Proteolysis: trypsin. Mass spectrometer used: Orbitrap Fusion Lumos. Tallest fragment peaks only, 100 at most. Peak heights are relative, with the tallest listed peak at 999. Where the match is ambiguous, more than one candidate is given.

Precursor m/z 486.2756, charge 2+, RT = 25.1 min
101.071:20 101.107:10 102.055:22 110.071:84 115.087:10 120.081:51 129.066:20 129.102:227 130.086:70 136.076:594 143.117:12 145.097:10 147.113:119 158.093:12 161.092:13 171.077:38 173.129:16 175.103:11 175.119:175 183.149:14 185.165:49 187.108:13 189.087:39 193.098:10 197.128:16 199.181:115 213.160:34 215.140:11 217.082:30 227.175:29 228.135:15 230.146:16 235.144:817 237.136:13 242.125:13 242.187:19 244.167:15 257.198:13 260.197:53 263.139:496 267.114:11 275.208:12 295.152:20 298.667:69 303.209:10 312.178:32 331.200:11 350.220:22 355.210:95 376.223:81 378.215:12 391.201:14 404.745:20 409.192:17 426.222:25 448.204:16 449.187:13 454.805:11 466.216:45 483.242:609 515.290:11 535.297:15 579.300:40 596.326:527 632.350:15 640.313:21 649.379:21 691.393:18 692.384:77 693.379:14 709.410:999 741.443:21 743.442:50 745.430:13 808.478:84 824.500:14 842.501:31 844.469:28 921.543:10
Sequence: YVLIGNHR, 0.95
Modifications: none; Monoisotopic mass: 970.5348 Da; Precursor error: +1.8 ppm; Bond coverage: 7 of 7; Precursor neutral mass: 970.537 Da; Order taken from the database: none
Peak assignments:
175.119 → y1
312.178 → y2
426.222 → y3
483.242 → y4
242.125 → y4²⁺
596.326 → y5
298.667 → y5²⁺
709.410 → y6
355.210 → y6²⁺
808.478 → y7
404.745 → y7²⁺
263.139 → b2
376.223 → b3
158.093 → y1-NH3
295.152 → y2-NH3
409.192 → y3-NH3
466.216 → y4-NH3
579.300 → y5-NH3
692.384 → y6-NH3
235.144 → a2
185.165 → VL-CO internal
199.181 → LI-CO internal
213.160 → VL internal
227.175 → LI internal
110.071 → immonium H
136.076 → immonium Y